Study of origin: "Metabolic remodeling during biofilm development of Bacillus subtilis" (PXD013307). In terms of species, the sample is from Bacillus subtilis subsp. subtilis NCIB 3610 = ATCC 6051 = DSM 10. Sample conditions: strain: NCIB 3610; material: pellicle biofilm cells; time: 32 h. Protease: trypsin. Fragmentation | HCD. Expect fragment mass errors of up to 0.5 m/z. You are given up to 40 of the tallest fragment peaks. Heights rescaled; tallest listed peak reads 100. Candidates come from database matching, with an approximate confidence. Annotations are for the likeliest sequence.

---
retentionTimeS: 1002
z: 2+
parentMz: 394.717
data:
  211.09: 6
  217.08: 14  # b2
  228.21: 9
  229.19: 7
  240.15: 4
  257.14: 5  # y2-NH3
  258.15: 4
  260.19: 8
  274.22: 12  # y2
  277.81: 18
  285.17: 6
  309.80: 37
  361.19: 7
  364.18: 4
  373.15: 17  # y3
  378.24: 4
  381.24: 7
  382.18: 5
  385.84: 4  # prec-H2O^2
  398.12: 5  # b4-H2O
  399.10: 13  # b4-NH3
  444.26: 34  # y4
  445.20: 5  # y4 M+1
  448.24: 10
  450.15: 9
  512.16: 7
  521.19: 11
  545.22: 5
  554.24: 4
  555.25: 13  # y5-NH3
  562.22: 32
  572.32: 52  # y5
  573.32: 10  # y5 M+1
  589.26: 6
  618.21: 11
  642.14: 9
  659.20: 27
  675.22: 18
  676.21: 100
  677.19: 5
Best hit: SEQAVVR 99%
Elemental formula: C32H57N11O12; Share of listed intensity explained: 33%; From protein: Alanine--tRNA ligase (alaS, O34526); Residues: 515-521; Protein's organism: Bacillus subtilis; Order not fixed by the main ion series: S1-E2, V6-R7